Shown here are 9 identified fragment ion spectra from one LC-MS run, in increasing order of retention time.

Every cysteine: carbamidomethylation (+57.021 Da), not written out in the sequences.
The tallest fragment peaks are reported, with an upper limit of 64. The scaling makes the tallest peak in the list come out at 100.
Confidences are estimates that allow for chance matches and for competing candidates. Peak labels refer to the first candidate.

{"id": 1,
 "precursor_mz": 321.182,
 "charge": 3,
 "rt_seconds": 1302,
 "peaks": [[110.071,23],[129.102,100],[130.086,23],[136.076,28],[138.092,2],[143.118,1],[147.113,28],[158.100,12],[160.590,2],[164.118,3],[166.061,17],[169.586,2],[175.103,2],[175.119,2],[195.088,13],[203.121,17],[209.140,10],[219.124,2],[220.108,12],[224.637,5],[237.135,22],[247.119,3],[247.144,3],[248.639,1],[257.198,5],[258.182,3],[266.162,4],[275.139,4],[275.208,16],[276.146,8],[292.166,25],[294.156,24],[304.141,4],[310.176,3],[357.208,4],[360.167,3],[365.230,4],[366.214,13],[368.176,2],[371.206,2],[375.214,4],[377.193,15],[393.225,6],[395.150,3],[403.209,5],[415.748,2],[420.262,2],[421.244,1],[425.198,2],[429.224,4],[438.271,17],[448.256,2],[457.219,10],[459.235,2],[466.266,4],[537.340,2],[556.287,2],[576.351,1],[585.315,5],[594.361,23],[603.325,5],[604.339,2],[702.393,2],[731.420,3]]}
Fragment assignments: 147.113 is y1, 275.208 is y2, 438.271 is y3, 537.340 is y4, 594.361 is y5, 731.420 is y6, 366.214 is y6++, 415.748 is y7++, 368.176 is b3, 425.198 is b4, 129.102 is y1-H2O, 130.086 is y1-NH3, 257.198 is y2-H2O, 258.182 is y2-NH3, 420.262 is y3-H2O, 421.244 is y3-NH3, 203.121 is a2, 294.156 is internal-VHG, 393.225 is internal-VHGV, 448.256 is internal-GVYK, 457.219 is internal-HGVY, 110.071 is immonium H, 136.076 is immonium Y
What it could be:
1) MVHGVYKK | 99%

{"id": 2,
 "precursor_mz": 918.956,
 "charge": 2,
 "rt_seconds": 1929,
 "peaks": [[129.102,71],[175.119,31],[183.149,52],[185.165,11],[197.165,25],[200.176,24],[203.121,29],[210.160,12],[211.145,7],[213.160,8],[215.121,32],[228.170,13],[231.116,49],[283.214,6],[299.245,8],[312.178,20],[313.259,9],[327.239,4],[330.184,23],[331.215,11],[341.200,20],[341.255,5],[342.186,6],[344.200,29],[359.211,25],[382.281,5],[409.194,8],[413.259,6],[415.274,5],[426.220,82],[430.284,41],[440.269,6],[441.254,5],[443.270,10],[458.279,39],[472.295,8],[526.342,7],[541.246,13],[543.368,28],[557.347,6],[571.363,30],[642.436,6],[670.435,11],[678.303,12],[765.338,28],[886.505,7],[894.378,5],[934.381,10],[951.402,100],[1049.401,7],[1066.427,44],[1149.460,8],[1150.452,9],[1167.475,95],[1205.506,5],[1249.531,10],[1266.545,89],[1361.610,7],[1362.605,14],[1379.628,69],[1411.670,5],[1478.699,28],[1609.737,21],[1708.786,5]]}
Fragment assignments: 175.119 is y1, 312.178 is y2, 426.220 is y3, 541.246 is y4, 678.303 is y5, 765.338 is y6, 894.378 is y7, 951.402 is y8, 1066.427 is y9, 1167.475 is y10, 1266.545 is y11, 1379.628 is y12, 1478.699 is y13, 1609.737 is y14, 228.170 is b2, 359.211 is b3, 458.279 is b4, 571.363 is b5, 670.435 is b6, 886.505 is b8, 409.194 is y3-NH3, 934.381 is y8-NH3, 1049.401 is y9-NH3, 1149.460 is y10-H2O, 1150.452 is y10-NH3, 1361.610 is y12-H2O, 1362.605 is y12-NH3, 210.160 is b2-H2O, 211.145 is b2-NH3, 341.200 is b3-H2O, 342.186 is b3-NH3, 440.269 is b4-H2O, 441.254 is b4-NH3, 200.176 is a2, 331.215 is a3, 430.284 is a4, 543.368 is a5, 642.436 is a6, 185.165 is internal-VI-CO, 203.121 is internal-VM-CO, 213.160 is internal-VI, 231.116 is internal-VM, 330.184 is internal-VMV, 344.200 is internal-MVI, 443.270 is internal-VMVI
What it could be:
1) KVMVIVTDGESHDNHR | 99%

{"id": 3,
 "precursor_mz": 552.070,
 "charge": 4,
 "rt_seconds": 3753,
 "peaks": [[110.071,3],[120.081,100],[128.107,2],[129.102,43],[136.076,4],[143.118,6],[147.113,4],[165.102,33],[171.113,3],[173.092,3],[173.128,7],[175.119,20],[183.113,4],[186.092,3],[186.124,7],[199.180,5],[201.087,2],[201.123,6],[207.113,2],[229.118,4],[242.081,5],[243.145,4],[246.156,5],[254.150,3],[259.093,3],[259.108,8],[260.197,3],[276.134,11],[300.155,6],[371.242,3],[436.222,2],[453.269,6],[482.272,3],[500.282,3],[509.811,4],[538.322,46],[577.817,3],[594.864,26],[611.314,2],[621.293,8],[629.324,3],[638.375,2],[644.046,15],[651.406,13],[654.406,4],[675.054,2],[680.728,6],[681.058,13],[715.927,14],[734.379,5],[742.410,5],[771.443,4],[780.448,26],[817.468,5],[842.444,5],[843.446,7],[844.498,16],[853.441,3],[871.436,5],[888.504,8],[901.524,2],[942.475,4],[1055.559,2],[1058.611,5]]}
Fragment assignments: 175.119 is y1, 453.269 is y7++, 509.811 is y8++, 538.322 is y9++, 594.864 is y10++, 651.406 is y11++, 715.927 is y12++, 780.448 is y13++, 844.498 is y14++, 644.046 is y17+++, 276.134 is b2, 654.406 is y5-NH3, 817.468 is y6-NH3, 888.504 is y7-NH3, 1058.611 is y9-NH3, 771.443 is y13-H2O++, 259.108 is b2-NH3, 143.118 is internal-IG-CO, 171.113 is internal-IG, 186.124 is internal-GK, 243.145 is internal-GGK, 259.093 is internal-EE, 371.242 is internal-GGKK, 120.081 is immonium F, 136.076 is immonium Y
What it could be:
1) FQGGKKEELIGIAYNRLIR | 99%

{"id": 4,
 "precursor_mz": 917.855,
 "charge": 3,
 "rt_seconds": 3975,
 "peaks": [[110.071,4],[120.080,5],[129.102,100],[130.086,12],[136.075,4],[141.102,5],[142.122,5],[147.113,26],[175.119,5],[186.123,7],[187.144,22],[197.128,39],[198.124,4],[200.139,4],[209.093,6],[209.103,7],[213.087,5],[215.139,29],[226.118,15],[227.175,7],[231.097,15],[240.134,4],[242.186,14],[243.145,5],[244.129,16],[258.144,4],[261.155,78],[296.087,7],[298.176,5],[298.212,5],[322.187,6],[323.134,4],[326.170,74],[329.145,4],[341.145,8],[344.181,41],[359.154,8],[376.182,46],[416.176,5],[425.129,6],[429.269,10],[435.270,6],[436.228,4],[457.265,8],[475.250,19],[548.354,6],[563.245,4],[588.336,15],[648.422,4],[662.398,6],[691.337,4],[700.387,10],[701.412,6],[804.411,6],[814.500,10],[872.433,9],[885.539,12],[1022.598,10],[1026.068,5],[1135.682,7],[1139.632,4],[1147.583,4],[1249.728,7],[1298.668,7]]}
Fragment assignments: 147.113 is y1, 261.155 is y2, 376.182 is y3, 475.250 is y4, 588.336 is y5, 701.412 is y6, 814.500 is y7, 885.539 is y8, 1022.598 is y9, 1135.682 is y10, 1249.728 is y11, 215.139 is b2, 344.181 is b3, 457.265 is b4, 700.387 is b6, 872.433 is b8, 1026.068 is b18++, 129.102 is y1-H2O, 130.086 is y1-NH3, 243.145 is y2-H2O, 244.129 is y2-NH3, 359.154 is y3-NH3, 1139.632 is y20-NH3++, 197.128 is b2-H2O, 326.170 is b3-H2O, 187.144 is a2, 429.269 is a4, 209.103 is internal-HA, 213.087 is internal-TE-H2O, 227.175 is internal-LI, 231.097 is internal-TE, 242.186 is internal-IK, 298.212 is internal-ALI, 322.187 is internal-LHA, 329.145 is internal-VN(+0.98)N, 416.176 is internal-KDGD, 435.270 is internal-LHAL, 436.228 is internal-NLHA, 110.071 is immonium H, 120.080 is immonium F
What it could be:
1) ITEIKDGDFKNLKNLHALILVN(+0.98)NK | 98%

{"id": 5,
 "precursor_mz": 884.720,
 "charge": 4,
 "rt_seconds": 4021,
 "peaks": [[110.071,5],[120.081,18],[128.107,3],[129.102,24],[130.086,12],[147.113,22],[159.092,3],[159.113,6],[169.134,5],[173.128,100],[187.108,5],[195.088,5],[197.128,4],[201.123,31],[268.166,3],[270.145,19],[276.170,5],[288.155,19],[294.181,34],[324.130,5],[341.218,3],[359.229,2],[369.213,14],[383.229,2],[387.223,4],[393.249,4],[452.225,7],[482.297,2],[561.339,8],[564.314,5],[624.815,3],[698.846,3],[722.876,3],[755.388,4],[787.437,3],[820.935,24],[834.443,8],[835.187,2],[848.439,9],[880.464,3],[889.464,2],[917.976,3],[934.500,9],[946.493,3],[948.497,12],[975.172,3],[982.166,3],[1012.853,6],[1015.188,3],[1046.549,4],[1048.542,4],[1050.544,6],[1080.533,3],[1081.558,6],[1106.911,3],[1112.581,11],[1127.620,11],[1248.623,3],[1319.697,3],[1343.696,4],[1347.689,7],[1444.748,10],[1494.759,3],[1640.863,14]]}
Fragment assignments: 147.113 is y1, 294.181 is y2, 393.249 is y3, 197.128 is y3++, 561.339 is y5, 787.437 is y7, 1127.620 is y10, 564.314 is y10++, 1343.696 is y12, 1640.863 is y15, 820.935 is y15++, 889.464 is y16++, 917.976 is y17++, 1012.853 is y27+++, 1050.544 is y28+++, 1112.581 is y30+++, 201.123 is b2, 288.155 is b3, 387.223 is b4, 948.497 is b17++, 1046.549 is b19++, 1048.542 is b29+++, 1081.558 is b30+++, 129.102 is y1-H2O, 130.086 is y1-NH3, 276.170 is y2-H2O, 270.145 is b3-H2O, 369.213 is b4-H2O, 482.297 is b5-H2O, 173.128 is a2, 359.229 is a4, 880.464 is precursor-NH3++++, 159.113 is internal-VS-CO, 187.108 is internal-VS, 195.088 is internal-GH, 268.166 is internal-PAV, 324.130 is internal-EGH, 452.225 is internal-KEGH, 110.071 is immonium H, 120.081 is immonium F, 159.092 is immonium W
What it could be:
1) TVSVLNGGFRNWLKEGHPVTSEPSRPEPAVFK | 99%

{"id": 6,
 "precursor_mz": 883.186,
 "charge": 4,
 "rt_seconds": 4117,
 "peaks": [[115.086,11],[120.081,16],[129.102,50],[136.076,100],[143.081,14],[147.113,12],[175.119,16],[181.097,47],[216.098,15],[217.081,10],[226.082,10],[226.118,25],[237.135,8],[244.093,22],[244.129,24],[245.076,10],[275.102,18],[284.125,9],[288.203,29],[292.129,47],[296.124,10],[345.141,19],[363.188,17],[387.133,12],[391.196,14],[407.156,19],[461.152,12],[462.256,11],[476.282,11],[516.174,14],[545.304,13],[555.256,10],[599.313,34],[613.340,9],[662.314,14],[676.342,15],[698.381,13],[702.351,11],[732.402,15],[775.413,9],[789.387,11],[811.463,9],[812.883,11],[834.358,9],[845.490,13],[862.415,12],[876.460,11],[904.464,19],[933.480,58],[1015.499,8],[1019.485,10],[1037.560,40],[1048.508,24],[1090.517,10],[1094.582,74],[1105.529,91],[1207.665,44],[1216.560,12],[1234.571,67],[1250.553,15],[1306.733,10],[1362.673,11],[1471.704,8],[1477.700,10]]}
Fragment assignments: 147.113 is y1, 363.188 is y3, 462.256 is y4, 599.313 is y5, 698.381 is y6, 811.463 is y7, 1037.560 is y9, 1094.582 is y10, 1207.665 is y11, 1306.733 is y12, 775.413 is y14++, 292.129 is b2, 407.156 is b3, 129.102 is y1-H2O, 275.102 is b2-NH3, 284.125 is internal-GPE, 345.141 is internal-TNE, 461.152 is internal-DEDT, 702.351 is internal-PPQEHI, 136.076 is immonium Y
What it could be:
1) YQDEDTPPQEHISPQITNEVIGPELVHVSEK as its M+1 isotope | 85%

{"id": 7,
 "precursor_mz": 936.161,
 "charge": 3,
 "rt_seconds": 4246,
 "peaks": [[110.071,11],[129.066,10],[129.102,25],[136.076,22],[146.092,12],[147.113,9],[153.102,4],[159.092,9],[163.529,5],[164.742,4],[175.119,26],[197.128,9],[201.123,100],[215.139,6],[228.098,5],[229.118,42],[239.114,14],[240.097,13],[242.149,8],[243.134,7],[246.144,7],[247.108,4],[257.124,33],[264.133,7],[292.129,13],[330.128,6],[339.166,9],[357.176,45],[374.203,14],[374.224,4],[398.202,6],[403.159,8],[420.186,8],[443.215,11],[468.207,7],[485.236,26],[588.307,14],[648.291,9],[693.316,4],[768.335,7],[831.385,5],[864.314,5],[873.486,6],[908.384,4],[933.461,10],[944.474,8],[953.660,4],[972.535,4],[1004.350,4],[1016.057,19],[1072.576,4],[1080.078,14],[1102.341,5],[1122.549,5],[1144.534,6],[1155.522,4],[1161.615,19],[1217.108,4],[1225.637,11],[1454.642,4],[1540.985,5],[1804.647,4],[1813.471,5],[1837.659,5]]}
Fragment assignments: 175.119 is y1, 588.307 is y5, 831.385 is y7, 944.474 is y8, 1072.576 is y9, 972.535 is y16++, 1016.057 is y17++, 1080.078 is y18++, 1161.615 is y19++, 1225.637 is y20++, 229.118 is b2, 357.176 is b3, 485.236 is b4, 648.291 is b5, 339.166 is b3-H2O, 468.207 is b4-NH3, 201.123 is a2, 242.149 is internal-LQ, 257.124 is internal-QQ, 264.133 is internal-QY-CO, 292.129 is internal-QY, 420.186 is internal-QQY, 136.076 is immonium Y
What it could be:
1) DLQQYQSQAKQLFRKLNEQSPTR | 99%

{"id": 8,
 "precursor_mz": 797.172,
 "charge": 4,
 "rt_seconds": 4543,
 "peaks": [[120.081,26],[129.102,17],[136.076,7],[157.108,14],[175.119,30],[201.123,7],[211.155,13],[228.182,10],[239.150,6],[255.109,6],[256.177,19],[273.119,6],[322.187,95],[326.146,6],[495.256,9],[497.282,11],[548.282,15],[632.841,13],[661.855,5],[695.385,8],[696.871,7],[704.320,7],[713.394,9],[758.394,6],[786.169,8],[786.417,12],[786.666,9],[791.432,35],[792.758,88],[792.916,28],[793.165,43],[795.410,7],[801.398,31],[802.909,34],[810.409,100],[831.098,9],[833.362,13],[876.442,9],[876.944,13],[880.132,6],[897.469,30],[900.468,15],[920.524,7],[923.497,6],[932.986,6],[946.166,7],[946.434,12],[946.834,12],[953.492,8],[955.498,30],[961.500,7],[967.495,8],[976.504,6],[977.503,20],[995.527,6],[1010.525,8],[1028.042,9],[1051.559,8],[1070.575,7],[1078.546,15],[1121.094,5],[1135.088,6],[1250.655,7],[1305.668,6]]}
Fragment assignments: 175.119 is y1, 322.187 is y2, 548.282 is y4, 791.432 is y14++, 897.469 is y16++, 961.500 is y17++, 792.758 is y21+++, 831.098 is y22+++, 977.503 is y27+++, 1010.525 is y28+++, 256.177 is b2, 497.282 is b5, 695.385 is b7, 810.409 is b8, 923.497 is b9, 632.841 is b12++, 696.871 is b13++, 802.909 is b15++, 876.442 is b16++, 932.986 is b17++, 976.504 is b18++, 1078.546 is b20++, 1135.088 is b21++, 880.132 is b25+++, 955.498 is b27+++, 157.108 is y1-H2O, 801.398 is y7-NH3, 900.468 is y8-NH3, 1070.575 is y10-NH3, 239.150 is b2-NH3, 120.081 is b2-NH3++, 967.495 is b18-H2O++, 228.182 is a2, 792.916 is precursor-NH3++++, 201.123 is internal-IS, 793.165 is precursor-NH3++++ 13C, 876.944 is b16++ 13C
What it could be:
1) RVPGSPTN(+0.98)LANRQPDFISFGLVGGRPEFR | 99%

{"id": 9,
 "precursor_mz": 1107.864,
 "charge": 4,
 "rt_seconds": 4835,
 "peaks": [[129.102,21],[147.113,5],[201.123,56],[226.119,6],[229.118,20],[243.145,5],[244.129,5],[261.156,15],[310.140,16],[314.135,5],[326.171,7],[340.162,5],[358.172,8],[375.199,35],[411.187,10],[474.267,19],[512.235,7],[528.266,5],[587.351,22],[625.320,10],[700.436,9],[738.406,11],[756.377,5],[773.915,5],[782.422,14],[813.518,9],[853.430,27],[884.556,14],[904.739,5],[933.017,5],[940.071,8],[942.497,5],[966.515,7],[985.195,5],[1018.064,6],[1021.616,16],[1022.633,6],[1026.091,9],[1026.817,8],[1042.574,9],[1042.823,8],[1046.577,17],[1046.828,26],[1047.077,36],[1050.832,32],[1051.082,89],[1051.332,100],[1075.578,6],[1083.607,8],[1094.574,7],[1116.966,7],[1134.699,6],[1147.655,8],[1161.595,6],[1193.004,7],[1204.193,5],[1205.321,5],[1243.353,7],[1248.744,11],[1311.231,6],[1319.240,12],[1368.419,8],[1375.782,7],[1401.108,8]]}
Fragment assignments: 147.113 is y1, 261.156 is y2, 375.199 is y3, 474.267 is y4, 587.351 is y5, 700.436 is y6, 813.518 is y7, 884.556 is y8, 1021.616 is y9, 1134.699 is y10, 1248.744 is y11, 940.071 is y16++, 1026.091 is y18++, 1083.607 is y19++, 1147.655 is y20++, 1204.193 is y21++, 1319.240 is y23++, 1375.782 is y24++, 1368.419 is y36+++, 1050.832 is y37++++, 229.118 is b2, 326.171 is b3, 853.430 is b8, 966.515 is b9, 942.497 is b25+++, 129.102 is y1-H2O, 243.145 is y2-H2O, 244.129 is y2-NH3, 358.172 is y3-NH3, 201.123 is a2, 310.140 is internal-PPD, 314.135 is internal-PDT, 411.187 is internal-PPDT, 512.235 is internal-PPDTT, 528.266 is internal-PDTTL, 625.320 is internal-PPDTTL, 1051.082 is y37++++ 13C, 1051.332 is y37++++ 13C2
What it could be:
1) DLPPDTTLLDLQNNKITEIKDGDFKNLKNLHALILVNNK | 99%

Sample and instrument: Derived from Homo sapiens. Conditions of this sample: clinical group: histologically normal; time: adult; material: rectum; extract: basic reversed-phase peptide fractionation; method: basic reversed-phase fractionation, LTQ Orbitrap Elite; fraction: 04. The enzyme used for digestion was trypsin. Fragmentation used: HCD.